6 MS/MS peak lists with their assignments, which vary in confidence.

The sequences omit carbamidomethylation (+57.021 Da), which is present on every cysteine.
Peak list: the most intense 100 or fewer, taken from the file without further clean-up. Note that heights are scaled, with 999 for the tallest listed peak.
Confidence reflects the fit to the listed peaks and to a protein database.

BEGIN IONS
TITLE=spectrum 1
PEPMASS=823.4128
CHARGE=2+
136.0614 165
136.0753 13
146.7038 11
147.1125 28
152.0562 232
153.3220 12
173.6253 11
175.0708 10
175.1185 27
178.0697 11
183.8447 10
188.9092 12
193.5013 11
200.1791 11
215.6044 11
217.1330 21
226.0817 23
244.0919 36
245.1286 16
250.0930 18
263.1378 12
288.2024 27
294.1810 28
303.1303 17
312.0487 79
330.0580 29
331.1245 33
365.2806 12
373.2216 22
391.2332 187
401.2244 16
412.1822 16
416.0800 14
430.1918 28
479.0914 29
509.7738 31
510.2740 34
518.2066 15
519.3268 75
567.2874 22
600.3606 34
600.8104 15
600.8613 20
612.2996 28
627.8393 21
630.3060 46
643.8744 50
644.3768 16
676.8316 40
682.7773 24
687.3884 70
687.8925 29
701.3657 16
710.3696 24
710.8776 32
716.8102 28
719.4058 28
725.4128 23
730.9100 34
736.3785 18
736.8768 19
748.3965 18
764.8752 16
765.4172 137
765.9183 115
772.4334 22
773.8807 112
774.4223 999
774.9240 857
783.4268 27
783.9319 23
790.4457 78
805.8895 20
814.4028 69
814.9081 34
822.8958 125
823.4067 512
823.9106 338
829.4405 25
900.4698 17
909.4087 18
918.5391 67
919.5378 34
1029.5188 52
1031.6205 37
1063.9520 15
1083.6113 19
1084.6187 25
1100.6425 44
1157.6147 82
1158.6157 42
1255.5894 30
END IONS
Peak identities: 147.1125 = y1 | 175.0708 = b2 | 217.1330 = internal PF-CO | 244.0919 = b3-H2O | 245.1286 = internal PF | 294.1810 = y2 | 331.1245 = b4-H2O | 373.2216 = y3-H2O | 391.2332 = y3 | 430.1918 = b5-H2O | 519.3268 = y4 | 600.3606 = y11-H3PO4(2+) | 600.8613 = y11-H3PO4(2+) M+1 | 627.8393 = b13-H3PO4(2+) | 630.3060 = b7-H3PO4 | 643.8744 = y12-H3PO4(2+) | 644.3768 = y12-H3PO4(2+) M+1 | 676.8316 = b13(2+) | 687.3884 = y13-H3PO4(2+) | 687.8925 = y13-H3PO4(2+) M+1 | 701.3657 = b14-H3PO4(2+) | 719.4058 = y6 | 730.9100 = y14-H3PO4(2+) | 736.3785 = y13(2+) | 736.8768 = y13(2+) M+1 | 772.4334 = y7-H2O | 774.4223 = precursor-H3PO4(2+) | 774.9240 = precursor-H3PO4(2+) M+1 | 790.4457 = y7 | 814.4028 = precursor-H2O(2+) | 814.9081 = precursor-H2O(2+) M+1 | 823.4067 = precursor(2+) | 823.9106 = precursor(2+) M+1 | 829.4405 = b9-H3PO4 | 900.4698 = b10-H3PO4 | 909.4087 = b9-H2O | 918.5391 = y8 | 919.5378 = y8 M+1 | 1029.5188 = b11-H3PO4 | 1031.6205 = y9 | 1100.6425 = y10-H3PO4 | 1157.6147 = b12-H3PO4 | 1158.6157 = b12-H3PO4 M+1 | 1255.5894 = b12
Ranked matches:
- SSSSVS(ph)LKAAEKPFK, 90%
- SSSS(ph)VSLKAAEKPFK, 5%
Same sequence; the site is what is uncertain.

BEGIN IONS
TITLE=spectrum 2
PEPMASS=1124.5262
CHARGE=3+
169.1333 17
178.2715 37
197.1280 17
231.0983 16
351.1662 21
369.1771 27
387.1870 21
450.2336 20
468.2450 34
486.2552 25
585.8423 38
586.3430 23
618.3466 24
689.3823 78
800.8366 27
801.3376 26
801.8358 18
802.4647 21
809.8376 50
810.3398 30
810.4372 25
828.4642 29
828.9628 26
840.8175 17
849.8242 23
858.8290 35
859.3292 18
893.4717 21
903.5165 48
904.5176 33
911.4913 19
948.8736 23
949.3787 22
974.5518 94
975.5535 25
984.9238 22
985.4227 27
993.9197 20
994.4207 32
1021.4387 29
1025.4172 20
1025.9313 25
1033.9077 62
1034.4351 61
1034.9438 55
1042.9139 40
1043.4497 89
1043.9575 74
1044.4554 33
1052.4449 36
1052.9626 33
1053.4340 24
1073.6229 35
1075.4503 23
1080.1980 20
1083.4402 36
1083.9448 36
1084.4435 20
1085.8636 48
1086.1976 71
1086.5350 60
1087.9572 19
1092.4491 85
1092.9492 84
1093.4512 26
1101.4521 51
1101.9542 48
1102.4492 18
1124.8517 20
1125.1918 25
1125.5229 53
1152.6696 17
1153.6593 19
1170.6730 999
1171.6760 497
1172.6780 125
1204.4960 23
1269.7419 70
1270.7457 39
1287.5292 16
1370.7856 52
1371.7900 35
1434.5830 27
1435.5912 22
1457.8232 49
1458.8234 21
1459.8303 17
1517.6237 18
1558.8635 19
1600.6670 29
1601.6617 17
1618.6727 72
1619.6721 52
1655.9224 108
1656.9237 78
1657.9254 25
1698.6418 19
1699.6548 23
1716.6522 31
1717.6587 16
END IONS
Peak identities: 169.1333 = internal VP-CO | 197.1280 = internal VP | 231.0983 = internal ET | 387.1870 = internal PTST | 486.2552 = internal PTSTV | 585.8423 = y11(2+) | 586.3430 = y11(2+) M+1 | 618.3466 = y5 | 689.3823 = y6 | 802.4647 = y7 | 809.8376 = b15-H3PO4(2+) | 810.3398 = b15-H3PO4(2+) M+1 | 828.4642 = y16(2+) | 828.9628 = y16(2+) M+1 | 849.8242 = b15-H2O(2+) | 858.8290 = b15(2+) | 859.3292 = b15(2+) M+1 | 903.5165 = y8 | 904.5176 = y8 M+1 | 948.8736 = b17-H2O(2+) | 949.3787 = b17-H2O(2+) M+1 | 974.5518 = y9 | 975.5535 = y9 M+1 | 1042.9139 = b19-H2O(2+) | 1073.6229 = y10 | 1075.4503 = b10 | 1092.4491 = b20-H2O(2+) | 1092.9492 = b20-H2O(2+) M+1 | 1093.4512 = b20-H2O(2+) M+2 | 1101.4521 = b20(2+) | 1101.9542 = b20(2+) M+1 | 1102.4492 = b20(2+) M+2 | 1152.6696 = y11-H2O | 1153.6593 = y11-NH3 | 1170.6730 = y11 | 1171.6760 = y11 M+1 | 1172.6780 = y11 M+2 | 1204.4960 = b11 | 1269.7419 = y12 | 1270.7457 = y12 M+1 | 1287.5292 = b12-H2O | 1370.7856 = y13 | 1371.7900 = y13 M+1 | 1434.5830 = b13 | 1435.5912 = b13 M+1 | 1457.8232 = y14 | 1458.8234 = y14 M+1 | 1459.8303 = y14 M+2 | 1517.6237 = b14-H2O | 1558.8635 = y15 | 1618.6727 = b15-H3PO4 | 1619.6721 = b15-H3PO4 M+1 | 1655.9224 = y16 | 1656.9237 = y16 M+1 | 1657.9254 = y16 M+2 | 1698.6418 = b15-H2O | 1699.6548 = b15-H2O M+1 | 1716.6522 = b15 | 1717.6587 = b15 M+1
Ranked matches:
- KKGSGEDDEEETETT(ph)PTSTVPVATIAQETLK, 80%
- KKGSGEDDEEETET(ph)TPTSTVPVATIAQETLK, 10%
- KKGSGEDDEEET(ph)ETTPTSTVPVATIAQETLK, 5%
Same sequence; the site is what is uncertain.

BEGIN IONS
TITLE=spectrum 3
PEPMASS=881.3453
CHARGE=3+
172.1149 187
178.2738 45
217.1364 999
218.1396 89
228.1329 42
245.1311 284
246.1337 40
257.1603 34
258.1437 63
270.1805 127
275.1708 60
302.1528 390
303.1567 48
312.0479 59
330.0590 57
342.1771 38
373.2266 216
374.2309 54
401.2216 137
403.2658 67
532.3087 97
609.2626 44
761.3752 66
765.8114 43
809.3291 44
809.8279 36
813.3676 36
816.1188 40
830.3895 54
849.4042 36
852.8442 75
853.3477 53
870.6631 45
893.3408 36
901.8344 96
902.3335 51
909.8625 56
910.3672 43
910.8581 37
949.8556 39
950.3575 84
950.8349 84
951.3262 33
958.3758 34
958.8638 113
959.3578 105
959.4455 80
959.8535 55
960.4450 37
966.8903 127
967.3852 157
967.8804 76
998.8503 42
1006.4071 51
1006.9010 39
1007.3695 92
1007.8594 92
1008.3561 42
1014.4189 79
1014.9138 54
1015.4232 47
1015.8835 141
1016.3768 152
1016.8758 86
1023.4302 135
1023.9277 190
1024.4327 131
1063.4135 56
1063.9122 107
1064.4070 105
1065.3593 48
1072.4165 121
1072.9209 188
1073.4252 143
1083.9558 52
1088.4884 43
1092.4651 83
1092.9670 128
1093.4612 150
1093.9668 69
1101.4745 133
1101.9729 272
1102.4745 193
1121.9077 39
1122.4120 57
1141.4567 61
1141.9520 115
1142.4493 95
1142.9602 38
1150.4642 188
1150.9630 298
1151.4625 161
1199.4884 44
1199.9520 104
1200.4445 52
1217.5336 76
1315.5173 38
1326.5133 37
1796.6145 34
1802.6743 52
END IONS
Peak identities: 217.1364 = a2 | 218.1396 = a2 M+1 | 228.1329 = internal LN | 245.1311 = b2 | 246.1337 = b2 M+1 | 257.1603 = y2-H2O | 258.1437 = y2-NH3 | 270.1805 = internal IGV | 275.1708 = y2 | 302.1528 = b3 | 303.1567 = b3 M+1 | 342.1771 = internal LNN | 373.2266 = a4 | 374.2309 = a4 M+1 | 401.2216 = b4 | 403.2658 = y3 | 532.3087 = y4 | 609.2626 = y10-H3PO4(2+) | 761.3752 = y6 | 901.8344 = y15-H3PO4(2+) | 902.3335 = y15-H3PO4(2+) M+1 | 959.4455 = y8-H3PO4 | 960.4450 = y8-H3PO4 M+1 | 1015.8835 = y17-H3PO4(2+) | 1016.3768 = y17-H3PO4(2+) M+1 | 1016.8758 = y17-H3PO4(2+) M+2 | 1072.4165 = y18-H3PO4(2+) | 1072.9209 = y18-H3PO4(2+) M+1 | 1073.4252 = y18-H3PO4(2+) M+2 | 1088.4884 = y9-H3PO4 | 1150.4642 = y20-H3PO4(2+) | 1150.9630 = y20-H3PO4(2+) M+1 | 1151.4625 = y20-H3PO4(2+) M+2 | 1217.5336 = y10-H3PO4
Ranked matches:
- MIGVLNNS(ph)SESDEEES(ph)NDEKQK, 40%
- MIGVLNNSS(ph)ESDEEES(ph)NDEKQK, 35%
- MIGVLNNSSES(ph)DEEES(ph)NDEKQK, 25%
Same sequence; the site is what is uncertain.

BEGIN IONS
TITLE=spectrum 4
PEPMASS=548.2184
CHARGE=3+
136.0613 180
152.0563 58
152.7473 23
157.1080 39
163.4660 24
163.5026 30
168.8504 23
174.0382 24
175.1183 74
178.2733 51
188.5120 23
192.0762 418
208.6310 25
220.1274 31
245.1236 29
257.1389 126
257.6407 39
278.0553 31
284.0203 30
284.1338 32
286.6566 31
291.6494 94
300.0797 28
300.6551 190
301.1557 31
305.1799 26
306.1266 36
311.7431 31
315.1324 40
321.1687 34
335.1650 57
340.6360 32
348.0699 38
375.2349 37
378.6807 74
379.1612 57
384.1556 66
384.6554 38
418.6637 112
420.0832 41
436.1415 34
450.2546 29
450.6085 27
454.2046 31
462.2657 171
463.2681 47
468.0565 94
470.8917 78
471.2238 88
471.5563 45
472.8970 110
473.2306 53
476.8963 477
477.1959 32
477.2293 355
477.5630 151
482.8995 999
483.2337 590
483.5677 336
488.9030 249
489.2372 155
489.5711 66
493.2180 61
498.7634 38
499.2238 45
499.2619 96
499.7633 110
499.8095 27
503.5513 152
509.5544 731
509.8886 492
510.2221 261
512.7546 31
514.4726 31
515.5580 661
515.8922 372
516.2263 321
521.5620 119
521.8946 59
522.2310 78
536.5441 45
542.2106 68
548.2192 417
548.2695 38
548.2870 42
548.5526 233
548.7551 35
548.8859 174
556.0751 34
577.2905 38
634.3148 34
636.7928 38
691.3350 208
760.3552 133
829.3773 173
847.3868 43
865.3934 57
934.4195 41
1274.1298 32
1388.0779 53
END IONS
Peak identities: 157.1080 = b2(2+) | 175.1183 = y1 | 245.1236 = y2-NH3 | 257.1389 = b4-H3PO4(2+) | 257.6407 = b4-H3PO4(2+) M+1 | 306.1266 = b4(2+) | 340.6360 = b5-H3PO4(2+) | 375.2349 = y3 | 384.1556 = b6-H3PO4(2+) | 384.6554 = b6-H3PO4(2+) M+1 | 462.2657 = y4 | 463.2681 = y4 M+1 | 515.5580 = precursor-H3PO4(3+) | 515.8922 = precursor-H3PO4(3+) M+1 | 516.2263 = precursor-H3PO4(3+) M+2 | 542.2106 = precursor-H2O(3+) | 548.2192 = precursor(3+) | 548.5526 = precursor(3+) M+1 | 548.8859 = precursor(3+) M+2 | 577.2905 = y5 | 634.3148 = y6 | 691.3350 = y7 | 760.3552 = y8-H2O | 847.3868 = y9-H2O | 865.3934 = y9 | 934.4195 = y10-H3PO4
Ranked matches:
- RRMS(ph)S(ph)SSGGDSISR, 55%
- RRMS(ph)SSS(ph)GGDSISR, 25%
- RRMS(ph)SS(ph)SGGDSISR, 20%
Same sequence; the site is what is uncertain.

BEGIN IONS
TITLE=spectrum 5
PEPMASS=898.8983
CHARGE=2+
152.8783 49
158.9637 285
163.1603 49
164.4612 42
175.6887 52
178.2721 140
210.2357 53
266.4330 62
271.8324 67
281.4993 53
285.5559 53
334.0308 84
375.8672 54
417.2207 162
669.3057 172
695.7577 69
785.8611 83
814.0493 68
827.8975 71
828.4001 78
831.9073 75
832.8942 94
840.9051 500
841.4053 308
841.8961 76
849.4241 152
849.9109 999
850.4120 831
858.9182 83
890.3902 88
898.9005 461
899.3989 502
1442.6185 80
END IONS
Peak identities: no assignments
Ranked matches: no confident match

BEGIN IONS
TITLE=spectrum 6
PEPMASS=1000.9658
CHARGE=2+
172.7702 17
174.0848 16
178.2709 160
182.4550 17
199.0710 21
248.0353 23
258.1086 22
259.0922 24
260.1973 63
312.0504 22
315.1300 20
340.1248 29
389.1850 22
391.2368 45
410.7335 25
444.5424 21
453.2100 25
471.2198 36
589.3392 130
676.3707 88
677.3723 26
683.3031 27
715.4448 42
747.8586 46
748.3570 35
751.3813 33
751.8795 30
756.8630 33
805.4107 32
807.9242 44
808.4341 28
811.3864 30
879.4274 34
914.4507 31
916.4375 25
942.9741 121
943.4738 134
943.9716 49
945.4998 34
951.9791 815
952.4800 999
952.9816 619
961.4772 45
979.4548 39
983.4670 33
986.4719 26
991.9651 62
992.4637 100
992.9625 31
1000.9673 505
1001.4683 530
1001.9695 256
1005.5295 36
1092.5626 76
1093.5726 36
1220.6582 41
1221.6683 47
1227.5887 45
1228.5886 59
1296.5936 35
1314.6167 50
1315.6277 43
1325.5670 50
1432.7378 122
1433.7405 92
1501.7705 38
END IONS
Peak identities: 174.0848 = a3 | 260.1973 = y2 | 391.2368 = y3 | 471.2198 = b6-H3PO4 | 589.3392 = y5 | 676.3707 = y6 | 677.3723 = y6 M+1 | 683.3031 = b8-H3PO4 | 751.3813 = y14-H3PO4(2+) | 751.8795 = y14-H3PO4(2+) M+1 | 756.8630 = b16-H3PO4(2+) | 805.4107 = y7 | 807.9242 = y15-H3PO4(2+) | 808.4341 = y15-H3PO4(2+) M+1 | 951.9791 = precursor-H3PO4(2+) | 952.4800 = precursor-H3PO4(2+) M+1 | 952.9816 = precursor-H3PO4(2+) M+2 | 991.9651 = precursor-H2O(2+) | 992.4637 = precursor-NH3(2+) | 992.9625 = precursor-NH3(2+) M+1 | 1000.9673 = precursor(2+) | 1001.4683 = precursor(2+) M+1 | 1001.9695 = precursor(2+) M+2 | 1005.5295 = y9 | 1092.5626 = y10 | 1093.5726 = y10 M+1 | 1220.6582 = y11 | 1221.6683 = y11 M+1 | 1227.5887 = b13-H3PO4 | 1228.5886 = b13-H3PO4 M+1 | 1314.6167 = b14-H3PO4 | 1315.6277 = b14-H3PO4 M+1 | 1325.5670 = b13 | 1432.7378 = y13 | 1433.7405 = y13 M+1 | 1501.7705 = y14-H3PO4
Ranked matches:
- GGSSLS(ph)PDKSSLESPTMLK, 99%

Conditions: The study's record names Saccharomyces cerevisiae and Homo sapiens. Recorded on Orbitrap Fusion Lumos.